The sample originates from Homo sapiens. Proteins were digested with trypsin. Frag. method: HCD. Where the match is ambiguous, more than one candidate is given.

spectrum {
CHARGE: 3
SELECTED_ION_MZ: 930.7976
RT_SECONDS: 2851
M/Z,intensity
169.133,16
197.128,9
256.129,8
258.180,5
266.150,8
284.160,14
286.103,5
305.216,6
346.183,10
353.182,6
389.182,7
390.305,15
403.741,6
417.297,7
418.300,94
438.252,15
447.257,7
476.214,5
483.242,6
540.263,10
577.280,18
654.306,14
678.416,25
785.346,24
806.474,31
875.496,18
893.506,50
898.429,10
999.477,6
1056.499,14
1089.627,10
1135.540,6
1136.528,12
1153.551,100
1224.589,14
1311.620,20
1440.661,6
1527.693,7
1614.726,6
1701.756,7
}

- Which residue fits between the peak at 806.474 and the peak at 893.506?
  The distance between the peaks is 87.032, which fits the residue mass of serine (S), 87.032.

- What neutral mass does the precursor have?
  Applying (m/z − 1.00728) × 3 yields 2789.371 Da.

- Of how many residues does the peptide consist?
  It has 25 residues.

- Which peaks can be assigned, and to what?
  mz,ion
346.183,y4
483.242,y5 +H
540.263,y6 +G
654.306,y7 +N
785.346,y8 +M
898.429,y9 +I
999.477,y10 +T
1056.499,y11 +G
1153.551,y12 +P
577.280,y12++
1224.589,y13 +A
1311.620,y14 +S
1440.661,y15 +E
1527.693,y16 +S
1614.726,y17 +S
1701.756,y18 +S
418.300,b1 +[+304.2071]-I
678.416,b3 +PY
806.474,b4 +Q
893.506,b5 +S
1089.627,b7 +PV
1135.540,y12-H2O
1136.528,y12-NH3
875.496,b5-H2O
390.305,a1
169.133,internal PV-CO
197.128,internal PV
256.129,internal SAP
266.150,internal SPV-H2O
284.160,internal SPV
389.182,internal PYQ
476.214,internal PYQS
305.216,whole tag

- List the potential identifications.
  [+304.2071]-IPYQSPVSSSESAPGTIMNGHGGGR
Certainty: 99%

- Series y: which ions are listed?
  y4, y5, y6, y7, y8, y9, y10, y11, y12, y13, y14, y15, y16, y17 and y18.

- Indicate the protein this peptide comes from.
  Ubiquitin-associated protein 2 (UBAP2, Q5T6F2), residues 626 to 650.

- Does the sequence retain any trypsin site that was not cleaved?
  The peptide contains none.

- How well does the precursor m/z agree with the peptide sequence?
  Expected m/z 930.7982; deviation -0.6 ppm.